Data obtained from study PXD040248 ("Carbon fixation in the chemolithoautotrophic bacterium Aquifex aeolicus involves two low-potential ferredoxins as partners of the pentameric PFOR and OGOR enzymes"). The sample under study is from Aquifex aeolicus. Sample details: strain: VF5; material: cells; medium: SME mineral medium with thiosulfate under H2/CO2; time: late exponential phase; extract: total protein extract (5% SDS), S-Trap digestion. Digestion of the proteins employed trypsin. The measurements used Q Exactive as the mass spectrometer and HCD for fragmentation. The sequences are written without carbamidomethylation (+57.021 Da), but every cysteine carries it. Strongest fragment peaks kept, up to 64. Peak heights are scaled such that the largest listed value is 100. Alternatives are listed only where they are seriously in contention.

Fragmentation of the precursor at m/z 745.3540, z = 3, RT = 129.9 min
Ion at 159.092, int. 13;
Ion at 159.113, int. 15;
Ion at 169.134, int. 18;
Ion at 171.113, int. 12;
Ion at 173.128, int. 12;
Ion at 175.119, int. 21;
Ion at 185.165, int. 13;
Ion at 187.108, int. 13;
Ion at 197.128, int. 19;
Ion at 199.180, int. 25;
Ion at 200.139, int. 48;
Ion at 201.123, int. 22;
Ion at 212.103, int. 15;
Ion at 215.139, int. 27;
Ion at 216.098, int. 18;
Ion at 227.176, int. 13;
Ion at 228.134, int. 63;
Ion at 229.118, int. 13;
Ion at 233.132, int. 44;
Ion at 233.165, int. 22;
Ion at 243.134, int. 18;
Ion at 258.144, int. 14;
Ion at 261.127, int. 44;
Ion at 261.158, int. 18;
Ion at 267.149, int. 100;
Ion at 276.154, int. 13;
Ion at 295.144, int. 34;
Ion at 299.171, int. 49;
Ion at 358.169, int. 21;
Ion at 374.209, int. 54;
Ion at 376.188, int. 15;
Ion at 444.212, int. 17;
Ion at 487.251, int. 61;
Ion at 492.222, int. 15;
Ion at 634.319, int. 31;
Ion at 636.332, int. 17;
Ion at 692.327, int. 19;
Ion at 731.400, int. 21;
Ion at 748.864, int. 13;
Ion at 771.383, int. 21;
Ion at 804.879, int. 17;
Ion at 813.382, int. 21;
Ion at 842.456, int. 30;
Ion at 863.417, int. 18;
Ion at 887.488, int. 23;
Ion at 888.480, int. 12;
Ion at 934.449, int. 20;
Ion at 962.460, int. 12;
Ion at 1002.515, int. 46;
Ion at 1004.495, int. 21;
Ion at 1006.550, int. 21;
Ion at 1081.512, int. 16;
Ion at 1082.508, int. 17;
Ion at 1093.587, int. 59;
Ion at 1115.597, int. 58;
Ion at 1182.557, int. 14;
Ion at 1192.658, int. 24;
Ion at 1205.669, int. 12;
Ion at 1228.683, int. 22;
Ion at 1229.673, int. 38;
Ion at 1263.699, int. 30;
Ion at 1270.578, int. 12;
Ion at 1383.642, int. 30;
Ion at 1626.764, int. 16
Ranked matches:
1. FFNTVEINSTFYHFPNEK (prob. 99%)
Calculated mass: 2233.0480 Da; Error: -3.5 ppm; Share of listed intensity explained: 29%; Bonds covered: 11 of 17; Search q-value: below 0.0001; Observed mass: 2233.040 Da; Order taken from the database: N3-V5, N8-S9, P15-N16, E17-K18
Fragment annotation:
Ion at 159.092, int. 13 n/a;
Ion at 159.113, int. 15 n/a;
Ion at 169.134, int. 18 n/a;
Ion at 171.113, int. 12 n/a;
Ion at 173.128, int. 12 n/a;
Ion at 175.119, int. 21 n/a;
Ion at 185.165, int. 13 n/a;
Ion at 187.108, int. 13 n/a;
Ion at 197.128, int. 19 n/a;
Ion at 199.180, int. 25 n/a;
Ion at 200.139, int. 48 n/a;
Ion at 201.123, int. 22 n/a;
Ion at 212.103, int. 15 n/a;
Ion at 215.139, int. 27 n/a;
Ion at 216.098, int. 18 n/a;
Ion at 227.176, int. 13 n/a;
Ion at 228.134, int. 63 n/a;
Ion at 229.118, int. 13 n/a;
Ion at 233.132, int. 44 n/a;
Ion at 233.165, int. 22 n/a;
Ion at 243.134, int. 18 n/a;
Ion at 258.144, int. 14 y2-H2O;
Ion at 261.127, int. 44 n/a;
Ion at 261.158, int. 18 n/a;
Ion at 267.149, int. 100 a2;
Ion at 276.154, int. 13 y2;
Ion at 295.144, int. 34 b2;
Ion at 299.171, int. 49 n/a;
Ion at 358.169, int. 21 n/a;
Ion at 374.209, int. 54 n/a;
Ion at 376.188, int. 15 n/a;
Ion at 444.212, int. 17 int NTVE;
Ion at 487.251, int. 61 y4;
Ion at 492.222, int. 15 b4-H2O;
Ion at 634.319, int. 31 y5;
Ion at 636.332, int. 17 n/a;
Ion at 692.327, int. 19 y11^2+;
Ion at 731.400, int. 21 n/a;
Ion at 748.864, int. 13 y12^2+;
Ion at 771.383, int. 21 y6;
Ion at 804.879, int. 17 y13-NH3^2+;
Ion at 813.382, int. 21 y13^2+;
Ion at 842.456, int. 30 n/a;
Ion at 863.417, int. 18 n/a;
Ion at 887.488, int. 23 n/a;
Ion at 888.480, int. 12 n/a;
Ion at 934.449, int. 20 y7;
Ion at 962.460, int. 12 n/a;
Ion at 1002.515, int. 46 n/a;
Ion at 1004.495, int. 21 n/a;
Ion at 1006.550, int. 21 n/a;
Ion at 1081.512, int. 16 y8;
Ion at 1082.508, int. 17 y8 isotope;
Ion at 1093.587, int. 59 n/a;
Ion at 1115.597, int. 58 n/a;
Ion at 1182.557, int. 14 y9;
Ion at 1192.658, int. 24 n/a;
Ion at 1205.669, int. 12 n/a;
Ion at 1228.683, int. 22 n/a;
Ion at 1229.673, int. 38 n/a;
Ion at 1263.699, int. 30 n/a;
Ion at 1270.578, int. 12 n/a;
Ion at 1383.642, int. 30 y11;
Ion at 1626.764, int. 16 n/a
Probable co-eluting peptide: NIAVSSGILGFADVK [z=2] - b2 (228.134); b3 (299.171); y6 (636.332); y11 (1093.587); y12 (1192.658); y13 (1263.699)